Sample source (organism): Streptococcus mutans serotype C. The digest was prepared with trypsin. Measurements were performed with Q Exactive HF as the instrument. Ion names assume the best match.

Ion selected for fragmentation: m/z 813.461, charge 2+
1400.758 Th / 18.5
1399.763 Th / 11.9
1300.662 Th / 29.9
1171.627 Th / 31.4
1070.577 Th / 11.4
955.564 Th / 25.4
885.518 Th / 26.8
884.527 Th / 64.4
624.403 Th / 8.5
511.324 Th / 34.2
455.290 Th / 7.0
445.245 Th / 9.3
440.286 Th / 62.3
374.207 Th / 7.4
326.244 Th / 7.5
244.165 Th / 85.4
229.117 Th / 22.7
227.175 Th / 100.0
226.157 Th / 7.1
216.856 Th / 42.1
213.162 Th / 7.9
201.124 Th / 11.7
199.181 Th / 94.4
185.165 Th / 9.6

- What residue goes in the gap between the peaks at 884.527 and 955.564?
  Taking the difference yields 71.037, in agreement with alanine (A), residue mass 71.037.

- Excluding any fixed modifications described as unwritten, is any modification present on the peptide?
  No, none to report.

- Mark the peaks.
  - y2, 244.165
- y4, 440.286
- y5, 511.324
- y6, 624.403
- y8, 884.527
- y9, 955.564
- y10, 1070.577
- y11, 1171.627
- y12, 1300.662
- y13, 1399.763
- b2, 227.175
- b3, 326.244
- b4, 455.290
- y2-H2O, 226.157
- a2, 199.181
- int(VE-CO), 201.124
- int(VE), 229.117
- int(PYL), 374.207
- int(APYL), 445.245
- y13 iso1, 1400.758

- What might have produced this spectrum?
  ILVETDAPYLAPVPK (99%)

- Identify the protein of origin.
  TatD family hydrolase (IGS65_006160, A0AAX1K0P8), residues 200 to 214.

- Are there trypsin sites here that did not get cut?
  The peptide contains none.

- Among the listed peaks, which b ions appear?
  b2, b3 and b4.

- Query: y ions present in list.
  y2, y4, y5, y6, y8, y9, y10, y11, y12 and y13.